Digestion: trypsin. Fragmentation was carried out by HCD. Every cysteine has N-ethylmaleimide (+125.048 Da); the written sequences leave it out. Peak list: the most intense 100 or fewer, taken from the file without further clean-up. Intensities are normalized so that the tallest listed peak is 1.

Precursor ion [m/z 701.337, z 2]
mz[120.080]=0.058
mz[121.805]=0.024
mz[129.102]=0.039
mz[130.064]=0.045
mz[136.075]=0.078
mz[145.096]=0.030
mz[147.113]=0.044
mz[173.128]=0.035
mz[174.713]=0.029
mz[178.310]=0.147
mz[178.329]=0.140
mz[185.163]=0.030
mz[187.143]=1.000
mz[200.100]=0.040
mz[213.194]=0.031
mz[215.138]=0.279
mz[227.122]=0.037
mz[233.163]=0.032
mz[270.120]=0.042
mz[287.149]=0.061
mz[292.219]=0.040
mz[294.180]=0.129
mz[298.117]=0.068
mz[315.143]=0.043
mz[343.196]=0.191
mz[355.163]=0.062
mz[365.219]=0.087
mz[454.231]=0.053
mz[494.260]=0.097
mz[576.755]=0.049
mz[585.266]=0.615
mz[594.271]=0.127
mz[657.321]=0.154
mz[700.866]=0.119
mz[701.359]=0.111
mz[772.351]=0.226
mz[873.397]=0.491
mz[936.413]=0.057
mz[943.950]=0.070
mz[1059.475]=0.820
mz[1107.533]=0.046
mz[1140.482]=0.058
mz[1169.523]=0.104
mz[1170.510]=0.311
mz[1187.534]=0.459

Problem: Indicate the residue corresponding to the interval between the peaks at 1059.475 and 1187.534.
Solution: The difference is 128.059, which corresponds to glutamine (Q), residue mass 128.059.

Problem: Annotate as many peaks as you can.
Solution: [(147.113, "y1+"), (294.180, "y2+"), (365.219, "y3+"), (494.260, "y4+"), (657.321, "y5+"), (772.351, "y6+"), (873.397, "y7+"), (1059.475, "y8+"), (1187.534, "y9+"), (594.271, "y9++"), (215.138, "b2+"), (343.196, "b3+"), (129.102, "y1-H2O+"), (1169.523, "y9-H2O+"), (1170.510, "y9-NH3+"), (585.266, "y9-H2O++"), (187.143, "a2+"), (287.149, "int(QW-CO)"), (315.143, "int(QW)"), (120.080, "F immonium"), (136.075, "Y immonium")]

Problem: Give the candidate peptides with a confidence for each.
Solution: TIQWTDYEAFK
Estimated confidence: confident
Other possibilities: none found

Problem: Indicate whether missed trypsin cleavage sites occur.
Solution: Count: 0.